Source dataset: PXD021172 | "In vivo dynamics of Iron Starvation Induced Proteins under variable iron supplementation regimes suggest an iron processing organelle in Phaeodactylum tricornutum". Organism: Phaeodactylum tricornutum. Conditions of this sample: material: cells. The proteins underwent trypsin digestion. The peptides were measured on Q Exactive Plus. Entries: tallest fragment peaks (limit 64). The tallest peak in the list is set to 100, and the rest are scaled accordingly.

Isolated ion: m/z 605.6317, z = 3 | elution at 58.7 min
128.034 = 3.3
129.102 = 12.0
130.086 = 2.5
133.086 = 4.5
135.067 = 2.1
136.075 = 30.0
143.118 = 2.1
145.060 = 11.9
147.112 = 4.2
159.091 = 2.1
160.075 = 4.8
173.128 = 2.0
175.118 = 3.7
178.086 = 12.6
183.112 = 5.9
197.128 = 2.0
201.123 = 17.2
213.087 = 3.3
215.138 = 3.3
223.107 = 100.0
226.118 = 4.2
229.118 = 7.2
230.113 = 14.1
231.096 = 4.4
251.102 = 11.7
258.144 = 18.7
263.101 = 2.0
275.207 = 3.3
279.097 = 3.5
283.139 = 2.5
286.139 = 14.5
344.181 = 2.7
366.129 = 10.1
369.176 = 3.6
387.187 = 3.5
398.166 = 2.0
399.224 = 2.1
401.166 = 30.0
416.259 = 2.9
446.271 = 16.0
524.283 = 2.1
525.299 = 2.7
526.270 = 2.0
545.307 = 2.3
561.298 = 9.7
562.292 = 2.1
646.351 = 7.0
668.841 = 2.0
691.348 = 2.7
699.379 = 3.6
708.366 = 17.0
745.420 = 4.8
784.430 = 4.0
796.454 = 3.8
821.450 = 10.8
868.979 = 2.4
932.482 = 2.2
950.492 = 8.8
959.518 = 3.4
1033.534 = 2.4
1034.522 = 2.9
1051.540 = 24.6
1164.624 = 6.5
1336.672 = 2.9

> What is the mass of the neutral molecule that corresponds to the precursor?
The value is 1813.873 Da, the product of (m/z − 1.00728) and 3.

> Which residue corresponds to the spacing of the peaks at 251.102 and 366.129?
Peak-to-peak difference 115.027; matches aspartate (D), residue mass 115.027.

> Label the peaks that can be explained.
- 147.112: y1
- 275.207: y2
- 446.271: y4
- 561.298: y5
- 708.366: y6
- 821.450: y7
- 950.492: y8
- 1051.540: y9
- 526.270: y9^2
- 1164.624: y10
- 1336.672: y11
- 668.841: y11^2
- 251.102: b2
- 366.129: b3
- 129.102: y1-H2O
- 130.086: y1-NH3
- 932.482: y8-H2O
- 1033.534: y9-H2O
- 1034.522: y9-NH3
- 223.107: a2
- 197.128: int(IT-H2O)
- 201.123: int(DL-CO)
- 213.087: int(TE-H2O)
- 215.138: int(IT)
- 229.118: int(DL)
- 231.096: int(TE)
- 258.144: int(LD[Carbamidomethyl]-CO)
- 263.101: int(FD)
- 279.097: int(YD)
- 286.139: int(LD[Carbamidomethyl])
- 344.181: int(ITE)
- 369.176: int(D[Carbamidomethyl]IT-H2O)
- 387.187: int(D[Carbamidomethyl]IT)
- 399.224: int(LD[Carbamidomethyl]I)
- 401.166: int(DLD[Carbamidomethyl])
- 136.075: immonium Y

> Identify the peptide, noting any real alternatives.
SYDLD[Carbamidomethyl]ITEIFDGNKK (0.90)

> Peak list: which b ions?
b2 and b3.

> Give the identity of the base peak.
At m/z 223.107: a2, corresponding to the first 2 residues (SY), charge 1+, minus CO.